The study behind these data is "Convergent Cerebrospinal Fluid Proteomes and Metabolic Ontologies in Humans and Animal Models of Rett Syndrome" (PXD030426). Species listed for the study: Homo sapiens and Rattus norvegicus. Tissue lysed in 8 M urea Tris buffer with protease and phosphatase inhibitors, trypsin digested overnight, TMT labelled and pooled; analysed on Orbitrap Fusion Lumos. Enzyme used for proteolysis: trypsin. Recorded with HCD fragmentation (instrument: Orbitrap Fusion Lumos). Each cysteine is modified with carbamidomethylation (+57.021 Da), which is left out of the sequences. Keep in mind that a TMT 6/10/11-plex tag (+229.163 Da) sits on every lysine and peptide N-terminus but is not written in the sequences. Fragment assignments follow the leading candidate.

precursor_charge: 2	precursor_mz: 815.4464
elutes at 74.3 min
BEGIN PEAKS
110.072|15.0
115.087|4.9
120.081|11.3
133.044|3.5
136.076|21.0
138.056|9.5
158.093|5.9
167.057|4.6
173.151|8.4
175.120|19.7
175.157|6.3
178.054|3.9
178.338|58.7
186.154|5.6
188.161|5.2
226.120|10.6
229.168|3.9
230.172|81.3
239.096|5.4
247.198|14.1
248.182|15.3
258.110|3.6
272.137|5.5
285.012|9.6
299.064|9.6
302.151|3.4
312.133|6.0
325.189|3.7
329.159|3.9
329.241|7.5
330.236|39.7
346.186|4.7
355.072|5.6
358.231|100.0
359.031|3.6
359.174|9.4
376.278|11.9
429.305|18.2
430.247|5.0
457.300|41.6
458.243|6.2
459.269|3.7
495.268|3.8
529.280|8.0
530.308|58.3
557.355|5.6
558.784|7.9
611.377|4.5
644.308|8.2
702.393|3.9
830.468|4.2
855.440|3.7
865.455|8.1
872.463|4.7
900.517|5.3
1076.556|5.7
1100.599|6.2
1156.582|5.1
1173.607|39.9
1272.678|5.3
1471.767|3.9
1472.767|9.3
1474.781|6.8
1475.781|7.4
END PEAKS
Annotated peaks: y1 +R = 175.120; y3 +GN = 346.186; y4 +L = 459.269; y5 +A = 530.308; y9 = 872.463; y11 +GF = 1076.556; y12 +P = 1173.607; y13 +V = 1272.678; b1 +Q = 358.231; b2 +V = 457.300; b4 +PG = 611.377; b9 = 1100.599; y1-NH3 = 158.093; y2-NH3 = 272.137; y3-NH3 = 329.159; y9-NH3 = 855.440; y12-NH3 = 1156.582; a1 = 330.236; a2 = 429.305; int ADA = 258.110; int PGF = 302.151; int PGFG = 359.174; int PGFGV = 458.243; int PGFGVA = 529.280; imm F = 120.081; cleaved tag = 230.172
Interpretation: QVPGFGVADALGNR (confidence 0.99)
Mods: only the fixed ones
Formula: C69[13C]4H117N20[15N]O21
Error: -3.4 ppm
Share of listed intensity explained: 60%
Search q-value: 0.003
Taxon: Homo sapiens
Residues whose order the peaks leave open: G6-D9, G12-N13